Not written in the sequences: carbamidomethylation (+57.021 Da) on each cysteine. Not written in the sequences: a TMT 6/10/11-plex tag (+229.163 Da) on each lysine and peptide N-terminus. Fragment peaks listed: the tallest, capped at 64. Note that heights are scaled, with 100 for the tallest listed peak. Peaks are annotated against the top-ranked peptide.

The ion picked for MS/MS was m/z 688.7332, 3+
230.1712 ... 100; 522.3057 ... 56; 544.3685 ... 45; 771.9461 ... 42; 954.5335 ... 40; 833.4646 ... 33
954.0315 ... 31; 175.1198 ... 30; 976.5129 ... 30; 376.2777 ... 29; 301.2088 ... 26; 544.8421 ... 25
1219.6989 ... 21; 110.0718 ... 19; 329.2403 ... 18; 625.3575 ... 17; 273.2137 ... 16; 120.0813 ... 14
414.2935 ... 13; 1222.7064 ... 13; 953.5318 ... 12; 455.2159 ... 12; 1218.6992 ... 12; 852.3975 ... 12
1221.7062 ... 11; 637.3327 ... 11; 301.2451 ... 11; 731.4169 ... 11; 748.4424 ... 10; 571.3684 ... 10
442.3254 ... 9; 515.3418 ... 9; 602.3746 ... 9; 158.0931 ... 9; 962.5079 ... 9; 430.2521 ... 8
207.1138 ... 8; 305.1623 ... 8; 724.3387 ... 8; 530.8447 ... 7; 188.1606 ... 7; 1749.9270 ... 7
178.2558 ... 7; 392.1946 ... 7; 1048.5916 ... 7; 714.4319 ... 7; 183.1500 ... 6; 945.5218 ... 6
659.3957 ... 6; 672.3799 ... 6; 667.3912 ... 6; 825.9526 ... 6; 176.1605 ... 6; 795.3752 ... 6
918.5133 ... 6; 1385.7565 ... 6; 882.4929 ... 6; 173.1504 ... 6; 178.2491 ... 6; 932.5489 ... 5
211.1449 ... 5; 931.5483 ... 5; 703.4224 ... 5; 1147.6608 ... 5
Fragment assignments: [(120.0813, "F immonium"), (158.0931, "y1-NH3"), (175.1198, "y1"), (230.1712, "intact tag"), (273.2137, "a1"), (301.2088, "b1"), (305.1623, "y2-NH3"), (392.1946, "y3-NH3"), (414.2935, "b2"), (455.2159, "int PLED"), (515.3418, "b3"), (522.3057, "y4"), (544.8421, "b6++"), (602.3746, "b4"), (637.3327, "y5"), (667.3912, "y9++"), (703.4224, "a5"), (714.4319, "b9++"), (731.4169, "b5"), (771.9461, "b10++"), (825.9526, "y12++"), (882.4929, "y13++"), (976.5129, "y8")]
Potential peptides:
  ALTSEKPLEDISFR (confidence 99%)
PTMs: only the fixed ones | Molecular formula: C87[13C]8H156N20[15N]2O28 | Error: +5.3 ppm | Cleavages seen: 9 of 13 | Observed mass: 2063.178 Da | Residues the ladder does not order: P7-E9, I11-F13
Further peaks fit a co-eluting peptide: VIEFDPAK, 2+, precursor 688.92. Ions: y1 376.2777, b2 442.3254, y3 544.3685, b3 571.3684, y4 659.3957, b5 833.4646, y7 1048.5916

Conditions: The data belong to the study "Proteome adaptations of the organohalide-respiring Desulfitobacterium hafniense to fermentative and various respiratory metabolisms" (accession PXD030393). The sample material stems from Desulfitobacterium hafniense DCB-2. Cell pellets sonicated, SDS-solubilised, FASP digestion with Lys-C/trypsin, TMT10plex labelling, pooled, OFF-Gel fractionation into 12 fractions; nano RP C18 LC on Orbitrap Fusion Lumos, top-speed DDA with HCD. Protein cleavage by trypsin. Peptides were fragmented with HCD and the spectra were recorded on Orbitrap Fusion Lumos.